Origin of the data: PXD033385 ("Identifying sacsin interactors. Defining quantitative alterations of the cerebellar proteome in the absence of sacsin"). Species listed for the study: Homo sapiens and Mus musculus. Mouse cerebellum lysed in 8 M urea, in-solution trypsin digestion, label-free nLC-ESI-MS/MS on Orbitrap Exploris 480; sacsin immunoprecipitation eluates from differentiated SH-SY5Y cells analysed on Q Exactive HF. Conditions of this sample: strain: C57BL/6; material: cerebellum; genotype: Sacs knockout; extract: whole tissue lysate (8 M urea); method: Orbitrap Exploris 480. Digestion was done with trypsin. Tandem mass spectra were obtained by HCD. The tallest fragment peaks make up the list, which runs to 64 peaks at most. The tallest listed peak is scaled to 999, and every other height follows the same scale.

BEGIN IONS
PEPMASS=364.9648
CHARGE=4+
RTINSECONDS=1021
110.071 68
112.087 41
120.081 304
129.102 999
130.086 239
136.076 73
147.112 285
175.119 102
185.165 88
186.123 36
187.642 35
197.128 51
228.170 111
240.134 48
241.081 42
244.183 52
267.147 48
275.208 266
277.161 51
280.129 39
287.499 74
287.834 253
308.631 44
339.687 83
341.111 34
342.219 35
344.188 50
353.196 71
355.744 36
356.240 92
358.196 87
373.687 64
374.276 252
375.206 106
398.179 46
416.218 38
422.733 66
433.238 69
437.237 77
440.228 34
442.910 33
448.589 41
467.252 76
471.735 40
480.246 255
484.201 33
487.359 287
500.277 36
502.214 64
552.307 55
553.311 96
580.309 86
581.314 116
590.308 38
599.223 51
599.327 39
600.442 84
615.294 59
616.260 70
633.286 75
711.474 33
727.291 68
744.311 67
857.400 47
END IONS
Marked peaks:
129.102 y1-H2O
130.086 y1-NH3
147.112 y1
187.642 y3^2+
244.183 y4^2+
275.208 y2
356.240 y6-NH3^2+
374.276 y3
448.589 y11^3+
487.359 y4
500.277 b4
502.214 internal-KEED
599.327 y10-H2O^2+
600.442 y5
615.294 b5
711.474 y6-NH3
857.400 b7
Match: IKEEDNQLIVKK - high
Mods: none; Elemental formula: C64H113N17O21; Calculated monoisotopic mass: 1455.8297 Da; Mass error: +0.3 ppm; Share of listed intensity explained: 45%; Bond coverage: 8 of 11; Precursor neutral mass: 1455.830 Da; Stretches of unproven order: K2-E4, N6-Q7